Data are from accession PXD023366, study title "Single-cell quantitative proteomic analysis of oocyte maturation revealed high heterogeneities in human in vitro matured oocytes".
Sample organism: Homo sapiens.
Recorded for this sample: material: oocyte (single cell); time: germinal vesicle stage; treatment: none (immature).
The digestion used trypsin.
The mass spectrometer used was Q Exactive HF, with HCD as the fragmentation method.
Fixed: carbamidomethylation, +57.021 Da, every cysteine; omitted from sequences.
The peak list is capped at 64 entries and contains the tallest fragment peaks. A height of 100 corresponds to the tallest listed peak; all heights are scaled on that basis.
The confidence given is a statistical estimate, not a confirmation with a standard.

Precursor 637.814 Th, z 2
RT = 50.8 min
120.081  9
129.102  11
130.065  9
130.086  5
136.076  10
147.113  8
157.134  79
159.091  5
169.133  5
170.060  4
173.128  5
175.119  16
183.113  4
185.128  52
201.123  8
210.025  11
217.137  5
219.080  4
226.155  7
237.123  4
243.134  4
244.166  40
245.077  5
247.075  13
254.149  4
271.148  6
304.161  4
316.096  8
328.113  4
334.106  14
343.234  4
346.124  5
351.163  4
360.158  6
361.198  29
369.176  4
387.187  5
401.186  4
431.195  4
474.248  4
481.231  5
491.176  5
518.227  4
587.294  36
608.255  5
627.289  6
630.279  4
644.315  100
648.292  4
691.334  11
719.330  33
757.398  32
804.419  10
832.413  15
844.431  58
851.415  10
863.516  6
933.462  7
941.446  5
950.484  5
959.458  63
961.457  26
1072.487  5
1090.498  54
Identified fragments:
175.119,y1
361.198,y2
587.294,y4
644.315,y5
757.398,y6
844.431,y7
959.458,y8
1090.498,y9
185.128,b2
431.195,b4
518.227,b5
627.289,y5-17
941.446,y8-18
1072.487,y9-18
157.134,a2
173.128,internal SL-28
183.113,internal SL-18
201.123,internal SL
219.080,internal MD-28
247.075,internal MD
316.096,internal MDS-18
334.106,internal MDS
360.158,internal LMD
159.091,W immonium
Call: ALMDSLGPEWR (confident, 99%)
Mods: none
Formula: C56H87N15O17S
Monoisotopic mass: 1273.6125 Da
Share of listed intensity explained: 65%
Bond coverage: 8 of 10
Protein: Mitochondrial import receptor subunit TOM34 (TOMM34, Q15785)
Residues: 131-141
Taxon: Homo sapiens